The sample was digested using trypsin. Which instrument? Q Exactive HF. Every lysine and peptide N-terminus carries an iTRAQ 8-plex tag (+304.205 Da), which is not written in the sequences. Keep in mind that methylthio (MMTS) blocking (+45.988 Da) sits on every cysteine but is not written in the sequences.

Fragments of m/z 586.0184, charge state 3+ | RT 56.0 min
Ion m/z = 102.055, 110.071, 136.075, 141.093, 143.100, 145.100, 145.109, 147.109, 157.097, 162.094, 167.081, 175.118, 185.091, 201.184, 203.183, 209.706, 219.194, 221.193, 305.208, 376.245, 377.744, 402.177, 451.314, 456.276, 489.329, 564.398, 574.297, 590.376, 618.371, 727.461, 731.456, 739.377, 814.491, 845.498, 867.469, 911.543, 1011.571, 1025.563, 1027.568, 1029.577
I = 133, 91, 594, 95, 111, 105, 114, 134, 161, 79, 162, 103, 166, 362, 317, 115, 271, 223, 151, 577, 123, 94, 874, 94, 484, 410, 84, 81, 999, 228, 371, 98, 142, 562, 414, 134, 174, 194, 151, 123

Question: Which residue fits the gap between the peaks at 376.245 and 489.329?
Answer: The gap is 113.084, which matches leucine or isoleucine (L/I), residue mass 113.084.

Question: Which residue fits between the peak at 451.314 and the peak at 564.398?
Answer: Gap of 113.084 observed, consistent with residue mass 113.084 for leucine or isoleucine (L/I).

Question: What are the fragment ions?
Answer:
* 451.314 = y_1
* 564.398 = y_2
* 727.461 = y_3
* 814.491 = y_4
* 911.543 = y_5
* 456.276 = y_5 2+
* 376.245 = b_1
* 489.329 = b_2
* 618.371 = b_3
* 731.456 = b_4
* 845.498 = b_5
* 1029.577 = b_7
* 1011.571 = b_7-H2O
* 590.376 = a_3
* 157.097 = int. PS-CO
* 167.081 = int. PS-H2O
* 185.091 = int. PS
* 102.055 = immonium E
* 136.075 = immonium Y
* 305.208 = whole tag

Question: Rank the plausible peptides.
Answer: ALELNPSYLK [very high]

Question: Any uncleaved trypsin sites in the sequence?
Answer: Zero missed sites.

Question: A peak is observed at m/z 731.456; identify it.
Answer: What appears at m/z 731.456 is b_4, namely the first 4 residues (ALEL), charge 1+.

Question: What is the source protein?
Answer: Uncharacterized protein (LOC123112908, A0A3B6LQ60), residues 124 to 133; the same sequence is also encoded elsewhere (other genes: 2).